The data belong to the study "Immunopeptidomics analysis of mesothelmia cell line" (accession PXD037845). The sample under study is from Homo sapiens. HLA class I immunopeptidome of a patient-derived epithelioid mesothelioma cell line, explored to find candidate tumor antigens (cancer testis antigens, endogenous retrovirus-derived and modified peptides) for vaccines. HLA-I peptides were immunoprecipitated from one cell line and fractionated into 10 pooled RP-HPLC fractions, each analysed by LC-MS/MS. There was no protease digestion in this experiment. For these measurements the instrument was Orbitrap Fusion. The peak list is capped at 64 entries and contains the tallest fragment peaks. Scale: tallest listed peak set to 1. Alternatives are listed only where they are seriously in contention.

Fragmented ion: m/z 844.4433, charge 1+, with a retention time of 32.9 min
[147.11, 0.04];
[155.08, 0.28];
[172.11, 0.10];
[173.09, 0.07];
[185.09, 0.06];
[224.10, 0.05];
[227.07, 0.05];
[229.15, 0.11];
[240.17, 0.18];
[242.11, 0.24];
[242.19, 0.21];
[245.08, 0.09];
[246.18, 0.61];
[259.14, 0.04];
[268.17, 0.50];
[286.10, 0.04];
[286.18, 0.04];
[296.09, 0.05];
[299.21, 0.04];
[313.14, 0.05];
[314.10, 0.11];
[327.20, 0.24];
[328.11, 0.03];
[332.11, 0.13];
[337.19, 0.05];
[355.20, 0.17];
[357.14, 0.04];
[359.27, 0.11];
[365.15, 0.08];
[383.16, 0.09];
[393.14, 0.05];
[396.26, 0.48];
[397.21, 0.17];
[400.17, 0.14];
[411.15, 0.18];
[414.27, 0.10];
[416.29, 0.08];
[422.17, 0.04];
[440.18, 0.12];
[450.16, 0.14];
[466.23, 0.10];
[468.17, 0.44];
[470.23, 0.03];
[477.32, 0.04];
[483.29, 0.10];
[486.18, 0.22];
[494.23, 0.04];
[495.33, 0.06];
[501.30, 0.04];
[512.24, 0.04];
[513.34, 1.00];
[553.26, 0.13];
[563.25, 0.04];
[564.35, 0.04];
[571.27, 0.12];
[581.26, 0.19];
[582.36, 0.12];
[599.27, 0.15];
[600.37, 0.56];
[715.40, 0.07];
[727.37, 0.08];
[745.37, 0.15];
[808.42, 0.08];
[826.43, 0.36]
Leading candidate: EDSPGLKV (prob. 99%)
PTMs: none
Error: +2.6 ppm
Share of listed intensity explained: 69%
Bonds covered: 7 of 7
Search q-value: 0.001
Measured neutral mass: 843.436 Da
Residues the ladder does not order: none
Assigned peaks:
155.08 internal PG
185.09 internal SP
224.10 internal SPG-18
242.11 internal SPG
242.19 internal LK
245.08 b2
246.18 y2
268.17 internal PGL
299.21 internal GLK
332.11 b3
355.20 internal SPGL
357.14 internal DSPG
359.27 y3
396.26 internal PGLK
411.15 b4-18
416.29 y4
468.17 b5-18
486.18 b5
513.34 y5
571.27 a6
581.26 b6-18
582.36 y6-18
599.27 b6
600.37 y6
715.40 y7
727.37 b7
826.43 prec-18